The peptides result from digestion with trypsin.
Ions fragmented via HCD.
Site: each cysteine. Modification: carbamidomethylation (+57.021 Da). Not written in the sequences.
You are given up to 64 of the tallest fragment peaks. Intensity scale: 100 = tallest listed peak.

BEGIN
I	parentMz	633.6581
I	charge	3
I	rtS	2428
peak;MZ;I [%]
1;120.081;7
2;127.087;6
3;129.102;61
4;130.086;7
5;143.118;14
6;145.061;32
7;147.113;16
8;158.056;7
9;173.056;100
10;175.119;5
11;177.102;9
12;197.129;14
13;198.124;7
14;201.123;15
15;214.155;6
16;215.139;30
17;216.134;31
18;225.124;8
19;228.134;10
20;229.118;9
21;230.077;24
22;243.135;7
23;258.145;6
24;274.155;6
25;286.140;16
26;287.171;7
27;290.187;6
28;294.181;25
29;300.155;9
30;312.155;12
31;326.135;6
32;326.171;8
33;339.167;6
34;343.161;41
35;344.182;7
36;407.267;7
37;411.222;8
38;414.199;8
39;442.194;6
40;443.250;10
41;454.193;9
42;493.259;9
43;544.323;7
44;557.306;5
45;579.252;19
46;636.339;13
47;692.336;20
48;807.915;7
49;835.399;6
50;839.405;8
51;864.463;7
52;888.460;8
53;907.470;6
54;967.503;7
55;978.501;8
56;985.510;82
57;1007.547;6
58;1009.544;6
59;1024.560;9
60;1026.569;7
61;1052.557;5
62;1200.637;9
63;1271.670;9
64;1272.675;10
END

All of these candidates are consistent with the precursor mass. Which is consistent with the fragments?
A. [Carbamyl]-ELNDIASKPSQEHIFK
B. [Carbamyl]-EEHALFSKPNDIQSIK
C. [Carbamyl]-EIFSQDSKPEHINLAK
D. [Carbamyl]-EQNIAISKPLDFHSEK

A.

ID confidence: very strong, 99%
Marked peaks: 120.081 immonium F; 129.102 y1-H2O; 130.086 y1-NH3; 145.061 a1; 147.113 y1; 173.056 b1; 198.124 int. SK-H2O; 201.123 int. DI-CO; 216.134 int. SK; 228.134 int. LN; 229.118 int. DI; 230.077 int. ND; 258.145 a2; 286.140 b2; 287.171 int. ASK; 294.181 y2; 300.155 int. DIA; 343.161 int. LND; 407.267 y3; 414.199 int. NDIA; 442.194 int. PSQE; 493.259 y8(2+); 544.323 y4; 557.306 y9(2+); 579.252 int. PSQEH; 636.339 y11(2+); 692.336 int. PSQEHI; 888.460 y7; 967.503 y8-H2O; 985.510 y8; 1200.637 y10; 1271.670 y11; 1272.675 y11 isotope